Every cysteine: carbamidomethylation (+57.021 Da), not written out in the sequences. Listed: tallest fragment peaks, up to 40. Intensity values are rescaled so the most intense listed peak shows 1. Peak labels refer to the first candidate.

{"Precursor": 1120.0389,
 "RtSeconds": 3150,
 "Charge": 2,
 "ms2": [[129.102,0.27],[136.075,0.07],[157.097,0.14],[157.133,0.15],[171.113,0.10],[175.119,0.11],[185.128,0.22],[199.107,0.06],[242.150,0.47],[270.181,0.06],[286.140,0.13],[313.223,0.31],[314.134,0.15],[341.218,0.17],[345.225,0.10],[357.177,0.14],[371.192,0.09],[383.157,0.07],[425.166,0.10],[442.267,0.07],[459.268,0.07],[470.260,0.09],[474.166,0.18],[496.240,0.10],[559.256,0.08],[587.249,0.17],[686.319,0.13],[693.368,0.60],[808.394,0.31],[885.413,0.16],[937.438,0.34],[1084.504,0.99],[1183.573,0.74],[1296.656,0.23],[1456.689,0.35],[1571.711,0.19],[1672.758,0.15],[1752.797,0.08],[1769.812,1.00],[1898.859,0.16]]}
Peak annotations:
mz,ion
175.119,y1
345.225,y3
459.268,y4
693.368,y6
808.394,y7
937.438,y8
1084.504,y9
1183.573,y10
1296.656,y11
1456.689,y12
1571.711,y13
1672.758,y14
1769.812,y15
885.413,y15(2+)
1898.859,y16
185.128,b2
242.150,b3
341.218,b4
470.260,b5
1752.797,y15-17
157.133,a2
313.223,a4
442.267,a5
129.102,internal GV-28
157.097,internal GV
171.113,internal LG
199.107,internal PT
270.181,internal LGV
286.140,internal GVE
314.134,internal PTD
474.166,internal PTDC
587.249,internal PTDCI
686.319,internal PTDCIV
Proposed peptide: ALGVEPTDCIVFEDSFNGLR
Est. probability: 99%
PTMs: only the fixed ones | Chemical formula: C98H151N25O33S | Calculated mass: 2238.0627 Da | Matched intensity: 93% | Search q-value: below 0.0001 | Neutral mass: 2238.063 Da | Order not fixed by the main ion series: A1-L2, S15-F16, G18-L19

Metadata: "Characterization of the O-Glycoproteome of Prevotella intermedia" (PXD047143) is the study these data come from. Taxon: Prevotella intermedia ATCC 25611 = DSM 20706. Experimental condition: strain: ATCC 25611. The protease used was trypsin. The mass spectrometer used for acquisition was Orbitrap Fusion Lumos.